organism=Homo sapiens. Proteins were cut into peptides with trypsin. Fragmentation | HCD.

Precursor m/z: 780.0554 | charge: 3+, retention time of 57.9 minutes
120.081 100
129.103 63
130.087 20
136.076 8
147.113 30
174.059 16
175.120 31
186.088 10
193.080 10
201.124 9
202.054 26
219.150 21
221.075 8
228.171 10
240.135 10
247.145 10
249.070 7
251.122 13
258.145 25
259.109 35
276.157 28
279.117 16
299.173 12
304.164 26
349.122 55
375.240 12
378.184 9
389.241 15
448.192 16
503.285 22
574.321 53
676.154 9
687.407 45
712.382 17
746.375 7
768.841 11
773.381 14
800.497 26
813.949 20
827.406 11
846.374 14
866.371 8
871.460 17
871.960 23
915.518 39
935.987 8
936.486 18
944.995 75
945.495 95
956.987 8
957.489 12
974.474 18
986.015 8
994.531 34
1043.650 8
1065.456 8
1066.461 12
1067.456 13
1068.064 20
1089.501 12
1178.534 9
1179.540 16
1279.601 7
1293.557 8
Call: [Carbamyl]-C[Carbamidomethyl]FVFDRPTNDKDLLANIEK
How sure: confident
Molecular formula: C102H160N28O33S | Error: +0.9 ppm | Neutral mass: 2337.144 Da
Interpreted peaks:
| m/z | ion |
|---|---|
| 120.081 | imm. F |
| 945.495 | y16^2 isotope |
| 944.995 | y16^2 |
| 129.103 | y1-18 |
| 574.321 | y5 |
| 687.407 | y6 |
| 915.518 | y8 |
| 994.531 | y17^2 |
| 147.113 | y1 |
| 276.157 | y2 |
| 800.497 | y7 |
| 258.145 | y2-18 |
| 871.960 | y15^2 isotope |
| 503.285 | y4 |
| 219.150 | internal FV-28 |
| 130.087 | y1-17 |
| 1068.064 | y18^2 |
| 813.949 | y14^2 |
| 936.486 | y16-17^2 |
| 871.460 | y15^2 |
| 712.382 | y18^3 |
| 389.241 | y3 |
| 299.173 | internal LAN |
| 247.145 | internal FV |
| 186.088 | internal AN |
| 986.015 | y17-17^2 |
| 935.987 | y16-18^2 |